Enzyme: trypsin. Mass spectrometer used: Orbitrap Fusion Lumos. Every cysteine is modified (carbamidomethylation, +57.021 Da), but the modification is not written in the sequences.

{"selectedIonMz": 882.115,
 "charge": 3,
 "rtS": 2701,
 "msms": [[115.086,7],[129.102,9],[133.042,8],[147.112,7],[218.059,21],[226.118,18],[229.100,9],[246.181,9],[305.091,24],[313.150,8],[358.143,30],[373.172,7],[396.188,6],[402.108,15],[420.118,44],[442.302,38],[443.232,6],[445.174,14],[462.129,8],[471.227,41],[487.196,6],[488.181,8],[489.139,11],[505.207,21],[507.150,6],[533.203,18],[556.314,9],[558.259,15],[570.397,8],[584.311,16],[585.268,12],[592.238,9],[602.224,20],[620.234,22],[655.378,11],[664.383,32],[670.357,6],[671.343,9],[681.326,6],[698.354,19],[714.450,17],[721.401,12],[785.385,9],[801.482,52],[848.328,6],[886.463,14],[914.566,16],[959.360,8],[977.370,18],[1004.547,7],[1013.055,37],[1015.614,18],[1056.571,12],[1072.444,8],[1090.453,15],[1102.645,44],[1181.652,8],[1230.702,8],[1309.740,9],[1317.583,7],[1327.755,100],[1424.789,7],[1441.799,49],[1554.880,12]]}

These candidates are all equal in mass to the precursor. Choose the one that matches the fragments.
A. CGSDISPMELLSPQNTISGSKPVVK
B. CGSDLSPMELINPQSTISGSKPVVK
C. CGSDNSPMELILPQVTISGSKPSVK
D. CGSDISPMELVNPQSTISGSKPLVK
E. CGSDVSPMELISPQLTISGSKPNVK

The answer is B. How many b and y ions match? 21 for A, 26 for B, 10 for C, 13 for D and 5 for E.

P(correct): 99%
Peak identities: y1 = 147.11 | y2 = 246.18 | y4 = 442.30 | y5 = 570.40 | y7 = 714.45 | y8 = 801.48 | y9 = 914.57 | y10 = 1015.61 | y11 = 1102.65 | y12 = 1230.70 | y13 = 1327.76 | y13++ = 664.38 | y14 = 1441.80 | y14++ = 721.40 | y15 = 1554.88 | y19++ = 1013.06 | y20++ = 1056.57 | b2 = 218.06 | b3 = 305.09 | b4 = 420.12 | b5 = 533.20 | b6 = 620.23 | b8 = 848.33 | b9 = 977.37 | b10 = 1090.45 | b12 = 1317.58 | y1-H2O = 129.10 | y13-H2O = 1309.74 | y13-H2O++ = 655.38 | y19-NH3++ = 1004.55 | b4-H2O = 402.11 | b6-H2O = 602.22 | b9-H2O = 959.36 | b10-H2O = 1072.44 | a1 = 133.04 | a5 = 505.21 | a6 = 592.24 | internal PQ = 226.12 | internal PM = 229.10 | internal PQS = 313.15 | internal PME = 358.14 | internal GSDL = 373.17 | internal SPME = 445.17 | internal PMEL = 471.23 | internal PMELI = 584.31 | internal PMELIN = 698.35